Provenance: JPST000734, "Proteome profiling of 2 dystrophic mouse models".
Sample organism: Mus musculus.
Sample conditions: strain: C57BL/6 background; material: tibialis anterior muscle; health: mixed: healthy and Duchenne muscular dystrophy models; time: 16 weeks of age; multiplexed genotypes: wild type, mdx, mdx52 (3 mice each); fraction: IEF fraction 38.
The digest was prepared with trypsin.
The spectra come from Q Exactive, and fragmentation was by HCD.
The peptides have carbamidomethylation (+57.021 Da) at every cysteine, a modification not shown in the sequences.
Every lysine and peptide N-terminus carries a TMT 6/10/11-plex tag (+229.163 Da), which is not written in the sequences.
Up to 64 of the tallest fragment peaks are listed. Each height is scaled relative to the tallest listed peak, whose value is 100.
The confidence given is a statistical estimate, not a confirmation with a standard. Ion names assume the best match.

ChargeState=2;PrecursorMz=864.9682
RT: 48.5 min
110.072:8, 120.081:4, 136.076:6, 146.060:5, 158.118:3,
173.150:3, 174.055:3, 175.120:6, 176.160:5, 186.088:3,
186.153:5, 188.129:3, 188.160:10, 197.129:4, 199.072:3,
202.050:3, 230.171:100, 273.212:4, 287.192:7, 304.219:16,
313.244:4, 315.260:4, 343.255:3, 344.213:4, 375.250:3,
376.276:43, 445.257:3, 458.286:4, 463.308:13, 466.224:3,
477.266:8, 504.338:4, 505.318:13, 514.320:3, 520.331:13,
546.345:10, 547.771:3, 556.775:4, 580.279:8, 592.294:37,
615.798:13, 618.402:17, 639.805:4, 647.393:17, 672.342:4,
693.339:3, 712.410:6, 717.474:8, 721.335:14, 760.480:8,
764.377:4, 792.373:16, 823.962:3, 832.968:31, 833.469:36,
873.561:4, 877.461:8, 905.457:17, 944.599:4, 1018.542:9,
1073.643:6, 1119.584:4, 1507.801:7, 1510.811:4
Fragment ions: 376.276: y1; 463.308: y2; 287.192: b1; 477.266: b2; 592.294: b3; 721.335: b4; 792.373: b5; 905.457: b6; 1018.542: b7; 1119.584: b8; 546.345: y3-CH4SO; 647.393: y4-CH4SO; 760.480: y5-CH4SO; 873.561: y6-CH4SO; 944.599: y7-CH4SO; 1073.643: y8-CH4SO; 693.339: a4; 764.377: a5; 877.461: a6; 832.968: p-CH4SO++; 230.171: cleaved tag; 833.469: p-CH4SO++ 13C
Best candidate: GW[+3.9949]DEALLTM[+15.9949]SK
Certainty: 0.90
Mods: oxidation to kynurenine on W2 and oxidation on M9
Molecular formula: C70[13C]8H127N15[15N]2O24S
Precursor error: +2.8 ppm
Bond coverage: 10 of 10
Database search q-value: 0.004
From protein: Peptidyl-prolyl cis-trans isomerase FKBP3 (Fkbp3, Q62446)
Taxon: Mus musculus
Measured neutral mass: 1727.922 Da
Order not fixed by the main ion series: none